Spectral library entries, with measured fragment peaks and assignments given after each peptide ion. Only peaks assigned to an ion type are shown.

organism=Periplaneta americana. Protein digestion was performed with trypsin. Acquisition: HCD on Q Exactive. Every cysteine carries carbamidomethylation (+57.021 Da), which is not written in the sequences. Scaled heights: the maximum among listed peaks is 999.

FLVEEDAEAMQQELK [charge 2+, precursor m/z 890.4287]
102.06 [34](E immonium) 120.08 [299](F immonium) 129.10 [34](y1-H2O) 147.11 [86](y1) 185.17 [38](int LV-CO) 201.12 [83](int VE-CO) 213.16 [42](int LV) 229.12 [198](int VE) 233.17 [712](a2) 259.09 [42](int EE)
260.20 [82](y2) 261.16 [999](b2) 356.11 [37](int EED-H2O) 358.16 [78](int VEE) 360.23 [170](b3) 371.23 [44](y3-H2O) 374.12 [34](int EED) 389.24 [56](y3) 473.19 [37](int VEED) 489.27 [71](b4)
500.27 [59](y4-NH3) 517.30 [122](y4) 627.35 [42](y5-H2O) 628.33 [71](y5-NH3) 645.36 [156](y5) 776.40 [253](y6) 847.44 [395](y7) 958.46 [35](y8-H2O) 976.48 [286](y8) 1047.52 [253](y9)
1162.54 [359](y10) 1291.59 [328](y11) 1402.62 [84](y12-H2O) 1420.63 [454](y12) 1519.70 [238](y13)
Confidence: 99%

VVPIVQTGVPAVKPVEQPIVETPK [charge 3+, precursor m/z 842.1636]
129.10 [699](y1-H2O) 169.10 [112](int PA) 171.15 [631](a2) 183.15 [851](int PI-CO) 199.14 [286](b2) 211.14 [920](int PI) 228.13 [110](int VQ) 228.17 [136](int VK) 244.17 [367](y2) 268.17 [251](int VPA)
296.20 [107](b3) 310.21 [426](int VPI) 345.21 [150](y3) 386.20 [173](int VQTG) 396.26 [237](int PAVK) 438.27 [206](int PIVQ) 539.32 [124](int PIVQT) 618.85 [226](y11++) 682.89 [162](y12++) 776.12 [481](y22+++)
783.46 [268](y7) 816.47 [802](y15++) 894.52 [317](y17++) 945.04 [380](y18++) 1000.56 [333](y19-NH3++) 1009.08 [279](y19++) 1040.55 [152](y9) 1058.61 [504](y20++) 1163.67 [245](y22++) 1236.69 [999](y11)
1364.78 [197](y12) 1631.94 [376](y15)
Confidence: 99%

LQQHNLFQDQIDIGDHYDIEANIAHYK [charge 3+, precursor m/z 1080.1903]
110.07 [999](H immonium) 242.15 [344](b2) 310.18 [299](y2) 370.21 [176](b3) 447.24 [505](y3) 507.27 [264](b4) 518.27 [313](y4) 621.31 [393](b5) 734.40 [308](b6) 737.36 [326](y12++)
816.43 [170](y7) 823.38 [173](y14++) 879.93 [443](y15++) 881.45 [218](b7) 945.48 [288](y8) 1009.52 [170](b8) 1074.52 [564](precursor-NH3+++) 1115.54 [264](y19++) 1124.54 [231](b9) 1173.59 [333](y10)
1253.09 [282](y21++) 1309.65 [259](y22++) 1336.65 [374](y11) 1396.67 [321](b24++) 1480.72 [262](b12)
Confidence: 99%

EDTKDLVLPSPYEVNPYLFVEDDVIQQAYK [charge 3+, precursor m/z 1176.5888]
129.10 [211](y1-H2O) 147.11 [218](y1) 233.13 [426](int PY-CO) 261.12 [491](int PY) 310.18 [329](y2) 374.21 [259](int PYL) 381.21 [294](y3) 390.17 [338](int PYE) 456.28 [217](int KDLV) 489.23 [249](int PYEV)
509.27 [366](y4) 571.24 [163](b5-H2O) 574.25 [379](int PSPYE) 603.28 [279](int PYEVN) 637.33 [509](y5) 673.32 [428](int PSPYEV) 684.32 [225](b6-H2O) 702.33 [340](b6) 750.41 [477](y6) 783.39 [377](b7-H2O)
801.40 [744](b7) 849.49 [170](y7) 896.47 [413](b8-H2O) 914.48 [999](b8) 964.51 [277](y8) 1079.54 [540](y9) 1098.57 [203](b10) 1208.58 [995](y10) 1307.65 [853](y11) 1454.72 [957](y12)
1827.93 [412](y15)
Confidence: 99%